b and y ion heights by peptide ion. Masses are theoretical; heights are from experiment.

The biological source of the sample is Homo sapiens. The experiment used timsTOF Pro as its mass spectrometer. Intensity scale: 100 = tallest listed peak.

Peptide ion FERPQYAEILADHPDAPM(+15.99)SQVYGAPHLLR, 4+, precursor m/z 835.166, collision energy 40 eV
- 269.677(34) y4^2
- 288.203(40) y2
- 318.203(57) y5^2
- 401.287(38) y3
- 433.219(47) b3
- 446.719(35) b7^2
- 463.764(64) y8^2
- 511.241(80) b8^2
- 513.298(69) y9^2
- 538.346(26) y4
- 567.783(46) b9^2
- 577.327(18) y10^2
- 620.844(58) y11^2
- 635.399(48) y5
- 658.331(42) b5
- 706.436(42) y6
- 763.457(100) y7
- 785.886(21) b13^2
- 835.920(53) y15^2
- 891.926(42) b15^2
- 892.431(42) b7
- 926.521(84) y8
- 927.444(46) b16^2
- 975.971(51) b17^2
- 1021.474(10) b8
- 1025.589(42) y9
- 1049.489(16) b18^2
- 1093.005(39) b19^2
- 1134.558(8) b9
- 1157.034(72) b20^2
- 1206.568(29) b21^2
- 1240.680(18) y11
- 1318.679(18) b11
- 1433.706(20) b12

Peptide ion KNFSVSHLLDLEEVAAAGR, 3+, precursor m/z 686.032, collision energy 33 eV
- 232.140(11) y2
- 303.178(36) y3
- 374.215(41) y4
- 390.214(15) b3
- 400.706(36) b7^2
- 401.706(42) y8^2
- 445.252(100) y5
- 457.248(58) b8^2
- 458.248(21) y9^2
- 513.790(5) b9^2
- 544.320(51) y6
- 571.304(89) b10^2
- 572.304(38) y11^2
- 576.314(35) b5
- 627.846(56) b11^2
- 628.846(18) y12^2
- 663.346(11) b6
- 673.363(68) y7
- 692.367(27) b12^2
- 697.375(32) y13^2
- 740.891(22) y14^2
- 756.888(22) b13^2
- 790.426(13) y15^2
- 800.405(38) b7
- 802.405(56) y8
- 806.422(24) b14^2
- 841.941(11) b15^2
- 877.460(9) b16^2
- 907.476(66) y17^2
- 912.978(21) b17^2
- 913.489(28) b8
- 915.489(34) y9
- 941.489(9) b18^2
- 964.497(27) y18^2
- 1030.516(22) y10
- 1141.600(17) b10
- 1143.600(15) y11
- 1254.684(8) b11
- 1256.684(16) y12
- 1383.727(10) b12
- 1393.743(18) y13

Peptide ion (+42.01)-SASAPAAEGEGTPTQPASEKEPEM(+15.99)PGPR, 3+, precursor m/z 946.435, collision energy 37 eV
- 288.119(9) b3
- 329.193(7) y3
- 359.156(24) b4
- 400.192(8) y7^2
- 426.246(13) y4
- 456.209(12) b5
- 527.246(20) b6
- 528.761(14) y9^2
- 573.281(9) y5
- 593.282(15) y10^2
- 598.283(25) b7
- 636.798(13) y11^2
- 720.843(30) y13^2
- 727.326(15) b8
- 784.347(9) b9
- 784.872(16) y14^2
- 799.377(16) y7
- 883.923(28) y16^2
- 913.390(9) b10
- 928.419(12) y8
- 934.446(7) y17^2
- 962.957(35) y18^2
- 970.411(2) b11
- 1027.478(11) y19^2
- 1055.989(58) y20^2
- 1056.514(6) y9
- 1071.459(12) b12
- 1120.510(29) y21^2
- 1156.029(16) y22^2
- 1185.557(6) y10
- 1191.547(19) y23^2
- 1240.074(100) y24^2
- 1275.593(11) y25^2
- 1319.109(6) y26^2
- 1440.679(4) y13

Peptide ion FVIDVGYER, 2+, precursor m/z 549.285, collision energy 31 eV
- 247.144(23) b2
- 304.162(6) y2
- 360.228(10) b3
- 467.225(13) y3
- 475.255(13) b4
- 524.246(51) y4
- 623.315(60) y5
- 738.342(56) y6
- 851.426(100) y7
- 950.494(12) y8

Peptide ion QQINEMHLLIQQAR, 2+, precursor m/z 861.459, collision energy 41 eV
- 246.156(88) y2
- 257.124(85) b2
- 370.208(47) b3
- 374.215(41) y3
- 502.273(49) y4
- 613.294(56) b5
- 615.357(57) y5
- 728.441(96) y6
- 744.334(60) b6
- 841.525(45) y7
- 881.393(41) b7
- 978.584(100) y8
- 994.477(9) b8
- 1107.562(10) b9
- 1109.625(44) y9
- 1238.667(45) y10
- 1352.710(37) y11

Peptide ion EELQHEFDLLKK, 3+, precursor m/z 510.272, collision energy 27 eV
- 259.092(61) b2
- 275.208(56) y2
- 382.239(45) y6^2
- 388.292(30) y3
- 501.376(41) y4
- 515.290(67) y8^2
- 571.262(19) b9^2
- 579.319(59) y9^2
- 616.403(66) y5
- 635.861(100) y10^2
- 700.383(73) y11^2
- 763.471(19) y6
- 766.337(33) b6
- 892.514(88) y7
- 1028.432(9) b8
- 1029.573(22) y8

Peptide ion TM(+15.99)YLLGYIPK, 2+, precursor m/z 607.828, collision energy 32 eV
- 244.166(8) y2
- 249.090(100) b2
- 357.250(37) y3
- 412.154(18) b3
- 520.313(37) y4
- 525.238(41) b4
- 577.334(32) y5
- 690.419(30) y6
- 695.343(17) b6
- 803.503(8) y7
- 858.407(10) b7
- 966.566(18) y8